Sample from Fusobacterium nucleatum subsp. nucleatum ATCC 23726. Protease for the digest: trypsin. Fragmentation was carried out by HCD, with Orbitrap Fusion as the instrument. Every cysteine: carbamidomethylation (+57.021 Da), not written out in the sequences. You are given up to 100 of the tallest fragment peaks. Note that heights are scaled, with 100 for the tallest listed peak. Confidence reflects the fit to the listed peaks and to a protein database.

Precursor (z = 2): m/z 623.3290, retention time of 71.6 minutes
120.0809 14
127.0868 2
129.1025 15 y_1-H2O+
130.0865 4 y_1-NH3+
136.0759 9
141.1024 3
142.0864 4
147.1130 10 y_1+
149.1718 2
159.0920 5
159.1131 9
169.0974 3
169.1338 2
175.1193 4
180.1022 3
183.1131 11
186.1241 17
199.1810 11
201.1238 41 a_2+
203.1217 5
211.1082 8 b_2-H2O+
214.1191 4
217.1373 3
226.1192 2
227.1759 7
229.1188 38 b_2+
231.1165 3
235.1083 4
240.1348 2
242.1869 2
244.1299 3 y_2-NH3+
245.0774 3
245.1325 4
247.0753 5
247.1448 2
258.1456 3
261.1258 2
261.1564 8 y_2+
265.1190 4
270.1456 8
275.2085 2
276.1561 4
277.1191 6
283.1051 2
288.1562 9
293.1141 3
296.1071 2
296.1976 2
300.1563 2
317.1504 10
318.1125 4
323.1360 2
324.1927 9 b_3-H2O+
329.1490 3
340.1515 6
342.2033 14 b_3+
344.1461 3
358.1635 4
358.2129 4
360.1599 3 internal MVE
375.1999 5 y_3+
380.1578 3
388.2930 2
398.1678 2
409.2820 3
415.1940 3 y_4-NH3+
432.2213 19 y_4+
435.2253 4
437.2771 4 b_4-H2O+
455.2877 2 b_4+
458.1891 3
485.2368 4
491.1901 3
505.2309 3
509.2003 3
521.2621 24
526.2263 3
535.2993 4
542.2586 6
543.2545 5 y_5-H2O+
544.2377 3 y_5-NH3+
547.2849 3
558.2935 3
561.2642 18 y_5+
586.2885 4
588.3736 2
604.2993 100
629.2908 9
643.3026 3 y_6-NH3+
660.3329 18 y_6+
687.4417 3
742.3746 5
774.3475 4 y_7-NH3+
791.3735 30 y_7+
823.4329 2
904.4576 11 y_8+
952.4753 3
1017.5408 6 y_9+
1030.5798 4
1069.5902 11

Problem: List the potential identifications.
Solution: EVLIMVEGNNK [very high]